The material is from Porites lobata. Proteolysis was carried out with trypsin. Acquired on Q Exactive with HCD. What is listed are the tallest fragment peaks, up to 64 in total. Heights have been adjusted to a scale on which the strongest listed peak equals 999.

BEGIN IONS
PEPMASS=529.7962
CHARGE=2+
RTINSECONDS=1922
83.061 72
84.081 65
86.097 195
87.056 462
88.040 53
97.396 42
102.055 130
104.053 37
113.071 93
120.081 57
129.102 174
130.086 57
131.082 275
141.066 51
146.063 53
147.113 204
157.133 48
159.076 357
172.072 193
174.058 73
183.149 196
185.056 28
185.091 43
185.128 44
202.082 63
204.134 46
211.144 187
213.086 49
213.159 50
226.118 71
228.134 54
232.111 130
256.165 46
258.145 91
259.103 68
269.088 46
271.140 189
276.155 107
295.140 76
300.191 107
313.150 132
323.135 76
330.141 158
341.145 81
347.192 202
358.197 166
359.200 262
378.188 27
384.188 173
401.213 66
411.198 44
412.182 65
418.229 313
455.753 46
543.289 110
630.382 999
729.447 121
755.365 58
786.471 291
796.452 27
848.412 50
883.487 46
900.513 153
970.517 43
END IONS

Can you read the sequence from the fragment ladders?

Precursor record: m/z 529.7962 | charge 2+ | neutral mass 1057.578 Da.

y-ion series, C-terminus onward, starting at 19.018 (water plus a proton):
y1 147.113: +128.095 = K
y2 276.155: +129.042 = E
y3 347.192: +71.037 = A
y4 418.229: +71.037 = A
y6 630.382: +212.153 = perhaps L/I + V (order unknown)
y7 729.447: +99.065 = V
y8 786.471: +57.024 = G
y9 900.513: +114.042 = N
MH+ - last y ion: 158.07 = perhaps A + S, or G + T (order unknown)

b series, N-terminal end first, starting from the mass of a proton (1.007):
b2 159.076: +158.069 = perhaps A + S, or G + T (order unknown)
b4 330.141: +171.065 = perhaps G + N (order unknown)

These steps get as far as <158.069>NGV<212.153>AAEK, leaving the gaps open.

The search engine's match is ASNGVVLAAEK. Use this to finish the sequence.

The gap of 158.069 is AS, calculated 158.069.
The gap of 212.153 is VL, calculated 212.152.
Whole peptide: calculated 1057.577 Da, measured 1057.578.

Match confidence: 0.99
Peaks accounted for: y(1) (147.113); y(2) (276.155); y(3) (347.192); y(4) (418.229); y(6) (630.382); y(7) (729.447); y(8) (786.471); y(9) (900.513); b(2) (159.076); b(4) (330.141); y(1)-H2O (129.102); y(1)-NH3 (130.086); y(2)-H2O (258.145); y(9)-NH3 (883.487); y(10)-NH3 (970.517); b(2)-H2O (141.066); b(5)-H2O (411.198); b(5)-NH3 (412.182); a(2) (131.082); int. LA-CO (157.133); int. NG (172.072); int. LA (185.128); int. SN (202.082); int. VL (213.159); int. GVV (256.165); int. SNG (259.103); int. NGV (271.140); K-NH3 immonium (84.081); L/I immonium (86.097); N immonium (87.056); E immonium (102.055)